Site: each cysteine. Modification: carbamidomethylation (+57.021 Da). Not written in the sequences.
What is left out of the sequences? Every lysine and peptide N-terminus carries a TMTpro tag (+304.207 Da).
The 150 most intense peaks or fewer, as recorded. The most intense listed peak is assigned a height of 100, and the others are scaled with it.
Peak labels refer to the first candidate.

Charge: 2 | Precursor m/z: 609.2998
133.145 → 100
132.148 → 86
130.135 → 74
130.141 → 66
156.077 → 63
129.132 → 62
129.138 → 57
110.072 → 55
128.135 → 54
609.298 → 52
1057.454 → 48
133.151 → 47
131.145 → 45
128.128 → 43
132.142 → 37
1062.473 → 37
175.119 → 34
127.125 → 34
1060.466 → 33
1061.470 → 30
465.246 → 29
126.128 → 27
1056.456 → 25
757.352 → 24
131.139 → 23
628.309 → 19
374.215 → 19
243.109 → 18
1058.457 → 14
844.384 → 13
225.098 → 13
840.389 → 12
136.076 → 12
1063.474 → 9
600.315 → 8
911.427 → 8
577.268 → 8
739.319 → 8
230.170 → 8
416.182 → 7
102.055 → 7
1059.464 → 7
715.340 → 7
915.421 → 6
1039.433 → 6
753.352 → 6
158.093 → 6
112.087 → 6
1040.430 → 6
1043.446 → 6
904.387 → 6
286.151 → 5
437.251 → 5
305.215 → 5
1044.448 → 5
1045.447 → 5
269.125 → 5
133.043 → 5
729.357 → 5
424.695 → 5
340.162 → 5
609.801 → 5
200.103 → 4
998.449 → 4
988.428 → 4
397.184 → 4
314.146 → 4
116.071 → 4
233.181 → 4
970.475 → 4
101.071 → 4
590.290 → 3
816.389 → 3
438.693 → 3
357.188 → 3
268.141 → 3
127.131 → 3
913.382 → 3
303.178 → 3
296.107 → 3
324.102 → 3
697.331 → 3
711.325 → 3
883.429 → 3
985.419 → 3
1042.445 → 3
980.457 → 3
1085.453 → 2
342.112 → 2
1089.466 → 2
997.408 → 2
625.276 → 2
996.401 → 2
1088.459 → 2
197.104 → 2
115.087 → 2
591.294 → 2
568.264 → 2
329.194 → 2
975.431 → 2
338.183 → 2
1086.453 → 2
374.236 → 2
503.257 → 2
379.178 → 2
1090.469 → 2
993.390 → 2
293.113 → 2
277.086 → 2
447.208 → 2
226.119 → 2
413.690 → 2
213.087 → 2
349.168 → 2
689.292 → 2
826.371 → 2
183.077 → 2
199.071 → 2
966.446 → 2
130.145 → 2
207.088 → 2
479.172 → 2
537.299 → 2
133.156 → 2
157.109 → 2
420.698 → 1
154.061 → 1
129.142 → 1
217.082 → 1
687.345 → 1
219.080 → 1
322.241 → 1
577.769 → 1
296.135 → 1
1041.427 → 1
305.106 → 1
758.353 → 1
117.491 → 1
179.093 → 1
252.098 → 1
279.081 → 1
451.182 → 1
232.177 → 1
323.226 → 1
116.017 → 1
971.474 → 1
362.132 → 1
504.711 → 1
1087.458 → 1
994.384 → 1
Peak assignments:
175.119	y1
303.178	y2
374.215	y3
503.257	y4
590.290	y5
753.352	y6
465.246	b1
628.309	b2
715.340	b3
844.384	b4
915.421	b5
157.109	y1-H2O
158.093	y1-NH3
286.151	y2-NH3
357.188	y3-NH3
697.331	b3-H2O
826.371	b4-H2O
437.251	a1
600.315	a2
687.345	a3
816.389	a4
609.298	precursor++
451.182	int(YSEA)
101.071	Q immonium
102.055	E immonium
112.087	R-NH3 immonium
133.043	C(cam) immonium
136.076	Y immonium
305.215	intact tag
126.128	tag reporter
127.125	tag reporter
127.131	tag reporter
128.128	tag reporter
128.135	tag reporter
129.132	tag reporter
129.138	tag reporter
129.142	tag reporter
130.135	tag reporter
130.141	tag reporter
130.145	tag reporter
131.139	tag reporter
131.145	tag reporter
132.142	tag reporter
132.148	tag reporter
133.145	tag reporter
133.151	tag reporter
133.156	tag reporter
591.294	y5 iso1
609.801	precursor++ iso1
Top hit: CYSEAQR
How sure: confident
Monoisotopic mass: 1216.5831 Da
Cleavages seen: 6 of 6
Protein's organism: Homo sapiens
Measured neutral mass: 1216.585 Da

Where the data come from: Digestion was done with trypsin. The spectra were recorded with HCD fragmentation.